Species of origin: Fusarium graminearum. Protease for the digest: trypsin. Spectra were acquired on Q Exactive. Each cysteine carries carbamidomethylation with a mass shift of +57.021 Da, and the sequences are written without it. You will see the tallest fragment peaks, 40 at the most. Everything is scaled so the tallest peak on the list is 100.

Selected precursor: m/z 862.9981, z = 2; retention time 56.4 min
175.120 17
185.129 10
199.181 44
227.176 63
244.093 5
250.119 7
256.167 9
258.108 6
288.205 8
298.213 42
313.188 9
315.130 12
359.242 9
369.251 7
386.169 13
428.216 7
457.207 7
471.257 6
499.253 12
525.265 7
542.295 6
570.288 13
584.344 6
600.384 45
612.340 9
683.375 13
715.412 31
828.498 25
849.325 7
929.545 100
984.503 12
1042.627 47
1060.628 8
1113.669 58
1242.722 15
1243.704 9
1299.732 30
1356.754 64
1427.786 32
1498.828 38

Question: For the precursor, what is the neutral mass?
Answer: 1723.982 Da, i.e. (m/z − 1.00728) × 2.

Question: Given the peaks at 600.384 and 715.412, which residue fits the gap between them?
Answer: It works out to 115.028, which fits aspartate (D) (residue mass 115.027).

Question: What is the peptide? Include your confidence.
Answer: ILAAGGEAITLDQLALR
Probability: 99%
Competing matches: none close

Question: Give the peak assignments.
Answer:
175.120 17 y1
185.129 10 LA internal
199.181 44 a2
227.176 63 b2
244.093 5 DQ internal
250.119 7 unknown
256.167 9 LAA internal
258.108 6 GEA internal
288.205 8 y2
298.213 42 b3
313.188 9 QLA internal
315.130 12 AGGE internal
359.242 9 y3
369.251 7 b4
386.169 13 unknown
428.216 7 DQLA internal
457.207 7 unknown
471.257 6 unknown
499.253 12 unknown
525.265 7 unknown
542.295 6 unknown
570.288 13 unknown
584.344 6 a7
600.384 45 y5
612.340 9 b7
683.375 13 b8
715.412 31 y6
828.498 25 y7
849.325 7 unknown
929.545 100 y8
984.503 12 unknown
1042.627 47 y9
1060.628 8 unknown
1113.669 58 y10
1242.722 15 unknown
1243.704 9 unknown
1299.732 30 y12
1356.754 64 y13
1427.786 32 y14
1498.828 38 y15

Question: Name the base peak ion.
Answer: The ion observed at m/z 929.545 is y8. It represents the last 8 residues (TLDQLALR), charge 1+.

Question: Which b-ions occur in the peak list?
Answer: b2, b3, b4, b7 and b8.

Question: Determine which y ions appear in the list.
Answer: y1, y2, y3, y5, y6, y7, y8, y9, y10, y12, y13, y14 and y15.

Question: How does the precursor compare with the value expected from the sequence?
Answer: The theoretical value, m/z 862.9989, yields a relative error of -0.9 ppm.